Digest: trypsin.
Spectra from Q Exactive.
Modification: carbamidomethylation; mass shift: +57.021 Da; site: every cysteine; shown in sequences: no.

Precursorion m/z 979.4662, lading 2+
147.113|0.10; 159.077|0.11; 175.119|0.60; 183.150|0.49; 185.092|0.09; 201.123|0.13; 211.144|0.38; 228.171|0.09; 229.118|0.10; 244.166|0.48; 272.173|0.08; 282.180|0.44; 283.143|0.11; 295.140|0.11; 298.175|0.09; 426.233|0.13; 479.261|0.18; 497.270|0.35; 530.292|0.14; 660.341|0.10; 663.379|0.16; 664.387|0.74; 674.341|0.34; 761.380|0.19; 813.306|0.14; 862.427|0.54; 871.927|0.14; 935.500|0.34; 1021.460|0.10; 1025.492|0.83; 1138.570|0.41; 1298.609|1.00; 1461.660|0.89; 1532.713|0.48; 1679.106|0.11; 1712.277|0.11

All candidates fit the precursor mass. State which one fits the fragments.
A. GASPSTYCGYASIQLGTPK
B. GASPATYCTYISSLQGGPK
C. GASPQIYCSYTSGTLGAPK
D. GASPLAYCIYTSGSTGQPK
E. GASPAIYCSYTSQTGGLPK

It is D, GASPLAYCIYTSGSTGQPK.

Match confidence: almost certain
Peak identities: {"y(1)": 147.11, "int. AS": 159.08, "int. PL-CO": 183.15, "int. SP": 185.09, "int. PL": 211.14, "y(2)": 244.17, "int. PLA": 282.18, "b(4)-H2O": 295.14, "int. SPL": 298.18, "b(5)": 426.23, "b(6)-H2O": 479.26, "b(6)": 497.27, "y(5)": 530.29, "b(7)": 660.34, "y(7)": 674.34, "y(8)": 761.38, "y(9)": 862.43, "y(16)²⁺": 871.93, "y(10)": 1025.49, "y(11)": 1138.57, "y(12)": 1298.61, "y(13)": 1461.66, "y(14)": 1532.71}